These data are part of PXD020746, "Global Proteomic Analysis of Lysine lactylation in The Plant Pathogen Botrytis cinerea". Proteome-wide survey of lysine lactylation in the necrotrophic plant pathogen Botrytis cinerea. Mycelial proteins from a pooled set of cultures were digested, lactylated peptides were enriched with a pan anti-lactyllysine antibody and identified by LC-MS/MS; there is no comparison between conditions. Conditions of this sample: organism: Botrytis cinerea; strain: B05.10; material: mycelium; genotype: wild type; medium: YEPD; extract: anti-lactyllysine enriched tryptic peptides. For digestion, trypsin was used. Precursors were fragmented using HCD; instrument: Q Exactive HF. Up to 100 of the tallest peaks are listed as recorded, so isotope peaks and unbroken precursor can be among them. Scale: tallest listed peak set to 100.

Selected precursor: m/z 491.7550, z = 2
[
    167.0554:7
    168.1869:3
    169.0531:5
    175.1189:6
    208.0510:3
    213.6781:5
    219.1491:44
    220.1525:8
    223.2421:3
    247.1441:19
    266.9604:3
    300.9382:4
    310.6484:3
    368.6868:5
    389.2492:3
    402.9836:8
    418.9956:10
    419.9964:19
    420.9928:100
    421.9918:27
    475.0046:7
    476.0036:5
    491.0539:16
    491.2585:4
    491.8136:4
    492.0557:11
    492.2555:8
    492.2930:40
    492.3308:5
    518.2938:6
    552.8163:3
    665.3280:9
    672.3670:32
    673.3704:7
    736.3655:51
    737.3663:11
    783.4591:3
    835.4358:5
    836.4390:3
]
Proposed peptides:
* FVAM[Oxidation]EK[hydroxyisobutyryl]R | probable, 90%
PTMs: oxidation on M4 and hydroxyisobutyrylation on K6
Molecular formula: C43H71N11O13S
Precursor error: +0.1 ppm
Backbone bonds with an ion: 6 of 6
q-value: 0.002
Peak labels:
  175.1189 y1
  389.2492 y2
  518.2938 y3
  665.3280 y4
  736.3655 y5
  368.6868 y5^2
  835.4358 y6
  247.1441 b2
  672.3670 y5-CH4SO
  219.1491 a2
  220.1525 a2+i
  673.3704 y5-CH4SO+i
  737.3663 y5+i
  836.4390 y6+i